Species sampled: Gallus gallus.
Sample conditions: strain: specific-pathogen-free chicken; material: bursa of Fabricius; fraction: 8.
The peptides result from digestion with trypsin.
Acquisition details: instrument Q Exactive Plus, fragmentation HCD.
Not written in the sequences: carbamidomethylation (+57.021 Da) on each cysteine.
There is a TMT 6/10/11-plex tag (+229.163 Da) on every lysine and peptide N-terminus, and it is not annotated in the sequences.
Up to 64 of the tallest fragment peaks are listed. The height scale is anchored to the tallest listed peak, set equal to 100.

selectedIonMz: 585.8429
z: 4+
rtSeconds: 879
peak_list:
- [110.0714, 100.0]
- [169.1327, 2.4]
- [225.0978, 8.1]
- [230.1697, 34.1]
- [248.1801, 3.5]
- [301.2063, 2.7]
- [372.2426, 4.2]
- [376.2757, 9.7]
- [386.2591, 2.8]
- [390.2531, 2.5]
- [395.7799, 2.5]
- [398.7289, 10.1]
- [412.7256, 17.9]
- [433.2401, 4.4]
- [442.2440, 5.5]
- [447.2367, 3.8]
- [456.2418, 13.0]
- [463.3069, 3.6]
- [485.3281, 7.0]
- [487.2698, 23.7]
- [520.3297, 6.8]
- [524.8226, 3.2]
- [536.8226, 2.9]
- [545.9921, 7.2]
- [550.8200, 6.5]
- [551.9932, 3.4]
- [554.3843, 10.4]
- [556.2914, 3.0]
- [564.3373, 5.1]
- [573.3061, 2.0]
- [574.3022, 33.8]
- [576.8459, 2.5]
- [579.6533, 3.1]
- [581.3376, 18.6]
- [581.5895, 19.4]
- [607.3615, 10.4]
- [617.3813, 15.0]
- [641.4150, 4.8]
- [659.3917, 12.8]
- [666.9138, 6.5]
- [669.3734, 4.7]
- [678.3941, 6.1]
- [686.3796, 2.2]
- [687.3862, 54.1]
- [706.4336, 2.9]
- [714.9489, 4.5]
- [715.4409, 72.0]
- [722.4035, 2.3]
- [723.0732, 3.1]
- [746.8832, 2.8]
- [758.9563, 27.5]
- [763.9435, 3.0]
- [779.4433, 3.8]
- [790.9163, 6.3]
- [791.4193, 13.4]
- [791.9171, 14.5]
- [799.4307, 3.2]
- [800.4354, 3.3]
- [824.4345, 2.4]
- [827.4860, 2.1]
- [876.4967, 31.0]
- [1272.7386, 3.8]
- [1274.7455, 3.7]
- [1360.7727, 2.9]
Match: AAN(deam)SLHSPVKPTASGSK
Confidence: firm
Lower-ranked matches: none in contention
Theoretical neutral mass: 2339.3417 Da
Error: +0.3 ppm
Bonds covered: 16 of 16
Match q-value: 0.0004
Neutral mass: 2339.342 Da
Peak annotations: {"376.2757": "y1", "463.3069": "y2", "520.3297": "y3", "607.3615": "y4", "678.3941": "y5", "779.4433": "y6", "876.4967": "y7", "617.3813": "y8^2", "666.9138": "y9^2", "715.4409": "y10^2", "758.9563": "y11^2", "827.4860": "y12^2", "551.9932": "y12^3", "301.2063": "b1", "372.2426": "b2", "487.2698": "b3", "574.3022": "b4", "687.3862": "b5", "412.7256": "b6^2", "456.2418": "b7^2", "706.4336": "y10-H2O^2", "556.2914": "b4-H2O", "669.3734": "b5-H2O", "447.2367": "b7-H2O^2", "659.3917": "a5", "581.3376": "p-H2O^4", "581.5895": "p-NH3^4", "225.0978": "internal-HS", "554.3843": "internal-PVK", "641.4150": "internal-SPVK", "110.0714": "immonium H", "230.1697": "intact tag"}